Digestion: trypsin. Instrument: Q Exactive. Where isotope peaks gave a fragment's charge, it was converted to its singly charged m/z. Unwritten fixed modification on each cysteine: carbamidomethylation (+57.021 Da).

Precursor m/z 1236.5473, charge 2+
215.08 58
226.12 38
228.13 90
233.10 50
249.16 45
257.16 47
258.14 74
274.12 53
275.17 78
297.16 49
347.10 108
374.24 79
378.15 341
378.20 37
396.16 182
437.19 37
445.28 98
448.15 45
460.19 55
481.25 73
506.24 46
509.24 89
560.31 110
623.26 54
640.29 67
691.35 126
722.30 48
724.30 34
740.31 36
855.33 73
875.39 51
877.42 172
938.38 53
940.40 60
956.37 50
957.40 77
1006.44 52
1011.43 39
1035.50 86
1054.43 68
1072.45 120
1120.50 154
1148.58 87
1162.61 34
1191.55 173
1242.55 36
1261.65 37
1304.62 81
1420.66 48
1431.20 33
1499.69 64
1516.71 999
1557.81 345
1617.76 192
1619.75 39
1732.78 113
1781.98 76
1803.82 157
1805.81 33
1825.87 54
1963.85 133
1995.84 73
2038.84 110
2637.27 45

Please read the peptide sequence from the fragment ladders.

The neutral mass calculated from the precursor m/z 1236.5473 and charge 2+ is 2471.080 Da.

y series | from C-terminus | start H2O + H+ (19.018):
y2 275.17: +256.15 = a gap consistent with K + Q
y3 374.24: +99.07 = V
y4 445.28: +71.04 = A
y5 560.31: +115.03 = D
y6 691.35: +131.04 = M
y7 877.42: +186.07 = W
y9 1120.50: +243.08 = a gap consistent with D + Q, or E + N
y10 1191.55: +71.05 = A
y11 1304.62: +113.07 = L/I
y13 1516.71: +212.09 = a gap consistent with D + P
y14 1617.76: +101.05 = T
y15 1732.78: +115.02 = D
y16 1803.82: +71.04 = A
y17 1963.85: +160.03 = C(+57.02)
Step from the last y ion to MH+: 508.24 = an unassigned stretch

b ions read from the N-terminal end; the starting point is a proton (1.007):
b2 233.10: +232.09 = a gap consistent with M + T
b3 396.16: +163.06 = Y
b4 509.24: +113.08 = L/I
b6 740.31: +231.07 = a gap consistent with A + C(+57.02)
b7 855.33: +115.02 = D

What the steps support is (232.09 Da)YLCADT(212.09 Da)LA(243.08 Da)WMDAV(256.15 Da); they leave the rest open. Each L may be isoleucine.

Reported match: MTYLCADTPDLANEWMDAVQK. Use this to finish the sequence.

- MT: calculated 232.088, observed 232.09
- PD: calculated 212.080, observed 212.09
- NE: calculated 243.086, observed 243.08
- QK: calculated 256.154, observed 256.15
The whole peptide comes to 2471.081 Da, against 2471.080 measured.

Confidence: 99%
Fragment annotation:
275.17: y_2
374.24: y_3
445.28: y_4
560.31: y_5
691.35: y_6
877.42: y_7
1120.50: y_9
1191.55: y_10
1304.62: y_11
1516.71: y_13
1617.76: y_14
1732.78: y_15
1803.82: y_16
1963.85: y_17
233.10: b_2
396.16: b_3
509.24: b_4
740.31: b_6
855.33: b_7
257.16: y_2-H2O
258.14: y_2-NH3
1499.69: y_13-NH3
215.08: b_2-H2O
378.15: b_3-H2O
722.30: b_6-H2O
938.38: b_8-H2O
481.25: a_4
228.13: internal-VQ
274.12: internal-LC
347.10: internal-CAD
378.20: internal-TYL
437.19: internal-YLC
448.15: internal-CADT
460.19: internal-LCAD